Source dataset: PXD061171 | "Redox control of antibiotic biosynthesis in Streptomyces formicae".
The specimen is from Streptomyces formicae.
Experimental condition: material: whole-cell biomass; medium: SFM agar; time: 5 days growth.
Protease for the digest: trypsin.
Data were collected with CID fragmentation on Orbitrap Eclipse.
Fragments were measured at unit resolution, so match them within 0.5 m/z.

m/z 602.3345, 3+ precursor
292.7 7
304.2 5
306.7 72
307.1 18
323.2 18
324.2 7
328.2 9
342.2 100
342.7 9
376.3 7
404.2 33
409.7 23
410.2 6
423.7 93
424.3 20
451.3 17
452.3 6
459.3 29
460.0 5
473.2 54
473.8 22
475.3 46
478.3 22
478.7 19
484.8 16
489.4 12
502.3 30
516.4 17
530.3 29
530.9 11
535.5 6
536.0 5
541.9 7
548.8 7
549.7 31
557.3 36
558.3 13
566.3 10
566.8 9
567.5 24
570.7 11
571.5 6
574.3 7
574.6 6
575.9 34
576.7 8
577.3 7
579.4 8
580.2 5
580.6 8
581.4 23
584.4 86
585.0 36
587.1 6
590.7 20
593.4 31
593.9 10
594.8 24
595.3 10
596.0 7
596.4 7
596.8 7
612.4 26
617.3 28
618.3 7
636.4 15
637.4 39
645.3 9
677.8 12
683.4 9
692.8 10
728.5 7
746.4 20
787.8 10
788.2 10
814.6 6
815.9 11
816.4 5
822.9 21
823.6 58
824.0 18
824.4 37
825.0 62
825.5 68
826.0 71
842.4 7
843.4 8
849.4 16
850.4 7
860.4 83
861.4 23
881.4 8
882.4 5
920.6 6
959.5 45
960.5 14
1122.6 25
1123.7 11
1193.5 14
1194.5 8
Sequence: (+304.21)-VAHAYVNETIVER
Probability correct: 0.99
Modified residues: a TMTpro tag on the N-terminus
Calculated monoisotopic mass: 1803.9804 Da
Cleavages seen: 11 of 12
Protein match: Putative ATP/GTP-binding protein (KY5_3840, A0A291QBB6)
Taxon: Streptomyces formicae
Stretches of unproven order: I10-V11
Peak assignments: y2 = 304.2; b3 2+ = 306.7; b4 2+ = 342.2; a1 = 376.3; b1 = 404.2; b5 2+ = 423.7; b6 2+ = 473.2; b2 = 475.3; y4 = 516.4; b7 2+ = 530.3; a3 = 584.4; b8 2+ = 594.8; b3 = 612.4; y5 = 617.3; y5 isotope = 618.3; b9-H2O 2+ = 636.4; b9 2+ = 645.3; b4 = 683.4; y6 = 746.4; b12 2+ = 815.9; y7-H2O = 842.4; y7-NH3 = 843.4; y7 = 860.4; y7 isotope = 861.4; y8 = 959.5; y8 isotope = 960.5; y9 = 1122.6; y9 isotope = 1123.7; y10 = 1193.5; y10 isotope = 1194.5